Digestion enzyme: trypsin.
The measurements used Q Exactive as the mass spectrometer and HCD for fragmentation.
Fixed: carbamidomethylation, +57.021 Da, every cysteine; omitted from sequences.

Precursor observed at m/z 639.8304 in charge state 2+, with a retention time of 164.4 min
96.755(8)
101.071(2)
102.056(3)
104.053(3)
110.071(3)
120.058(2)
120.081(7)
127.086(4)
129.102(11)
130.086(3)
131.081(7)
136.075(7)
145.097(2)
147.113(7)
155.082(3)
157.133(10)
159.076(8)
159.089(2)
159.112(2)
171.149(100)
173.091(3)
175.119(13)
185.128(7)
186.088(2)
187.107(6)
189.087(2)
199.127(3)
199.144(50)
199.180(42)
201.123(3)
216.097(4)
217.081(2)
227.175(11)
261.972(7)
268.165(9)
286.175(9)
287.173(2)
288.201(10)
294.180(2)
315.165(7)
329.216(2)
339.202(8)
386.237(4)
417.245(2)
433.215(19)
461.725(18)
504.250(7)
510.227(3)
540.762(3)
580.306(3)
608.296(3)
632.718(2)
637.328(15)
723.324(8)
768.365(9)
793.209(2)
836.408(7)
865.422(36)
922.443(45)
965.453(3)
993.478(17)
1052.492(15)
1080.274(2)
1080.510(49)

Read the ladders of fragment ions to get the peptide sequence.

The neutral mass calculated from the precursor m/z 639.8304 and charge 2+ is 1277.646 Da.

Beginning at water plus a proton (19.018), read the y ions from the C-terminus:
y1 175.119: +156.101 = R
y2 288.201: +113.082 = L/I
y3 417.245: +129.044 = E
y4 580.306: +163.061 = Y
y5 637.328: +57.022 = G
y6 768.365: +131.037 = M
y7 865.422: +97.057 = P
y8 922.443: +57.021 = G
y9 993.478: +71.035 = A
y10 1080.510: +87.032 = S
From the last y ion to the whole peptide (MH+): 198.14 = possibly V + V

b-ion ladder, read starting at the N-terminus, from a single proton (1.007):
b2 199.144: +198.137 = possibly V + V
b3 286.175: +87.031 = S

Result: [gap 198.137]SAGPMGYELR, incomplete where a mass is shown. L is written for L/I.

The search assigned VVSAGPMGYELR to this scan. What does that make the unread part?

- VV: calculated 198.137, observed 198.137
Its calculated mass is 1277.644 Da, and the precursor gives 1277.646.

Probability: 0.99
Fragment annotation: 175.119 y1 | 288.201 y2 | 417.245 y3 | 580.306 y4 | 637.328 y5 | 768.365 y6 | 865.422 y7 | 433.215 y7++ | 922.443 y8 | 461.725 y8++ | 993.478 y9 | 1080.510 y10 | 540.762 y10++ | 199.144 b2 | 286.175 b3 | 268.165 b3-H2O | 339.202 b4-H2O | 171.149 a2 | 127.086 internal-GP-CO | 131.081 internal-SA-CO | 155.082 internal-GP | 159.076 internal-SA | 159.112 internal-VS-CO | 187.107 internal-VS | 216.097 internal-SAG | 315.165 internal-VSAG | 102.056 immonium E | 104.053 immonium M | 136.075 immonium Y